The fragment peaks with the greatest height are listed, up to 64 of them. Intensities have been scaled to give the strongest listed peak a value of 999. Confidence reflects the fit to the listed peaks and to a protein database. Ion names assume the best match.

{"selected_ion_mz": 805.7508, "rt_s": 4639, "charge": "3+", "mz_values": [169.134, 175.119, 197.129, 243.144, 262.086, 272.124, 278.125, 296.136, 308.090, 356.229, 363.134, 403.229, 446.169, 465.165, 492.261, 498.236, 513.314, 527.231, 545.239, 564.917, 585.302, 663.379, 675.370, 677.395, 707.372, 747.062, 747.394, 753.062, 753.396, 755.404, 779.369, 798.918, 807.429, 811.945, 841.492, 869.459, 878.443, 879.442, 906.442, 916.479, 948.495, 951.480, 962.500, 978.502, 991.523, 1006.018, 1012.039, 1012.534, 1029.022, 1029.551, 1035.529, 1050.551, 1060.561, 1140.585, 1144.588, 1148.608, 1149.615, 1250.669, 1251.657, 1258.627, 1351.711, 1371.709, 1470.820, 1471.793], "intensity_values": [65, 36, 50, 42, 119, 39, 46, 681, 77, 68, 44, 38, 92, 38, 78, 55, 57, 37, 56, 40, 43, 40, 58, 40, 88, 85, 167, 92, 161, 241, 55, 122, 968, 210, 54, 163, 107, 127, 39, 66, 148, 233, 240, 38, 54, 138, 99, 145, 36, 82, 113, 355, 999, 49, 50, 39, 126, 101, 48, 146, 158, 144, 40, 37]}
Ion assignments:
  175.12 y1
  278.13 b3-H2O
  296.14 b3
  492.26 b5
  498.24 internal PVWD
  513.31 y5
  707.37 y19³⁺
  753.06 y20³⁺
  753.40 y20³⁺ iso1
  755.40 y14²⁺
  811.95 y15²⁺
  869.46 y16²⁺
  906.44 b8
  962.50 y17²⁺
  1012.04 y18²⁺
  1012.53 y18²⁺ iso1
  1060.56 y19²⁺
Putative IDs:
* TGHPVWDLPGVVAC[+57.0215]EQRPLAGR - 0.90
Elemental formula: C106H167N33O30S; Calculated mass: 2414.2277 Da; Mass error: +1.2 ppm; Share of listed intensity explained: 41%; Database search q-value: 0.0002; Source protein: Putative conserved secreted protein (A0A4D5RK52); Position in protein: 270-291; Taxon: Ixodes scapularis; Measured neutral mass: 2414.231 Da

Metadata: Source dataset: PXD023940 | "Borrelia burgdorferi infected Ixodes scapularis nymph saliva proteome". Experimental condition: organism: Ixodes scapularis; material: saliva. Proteins were digested with trypsin. The mass spectrometer used for acquisition was Q Exactive.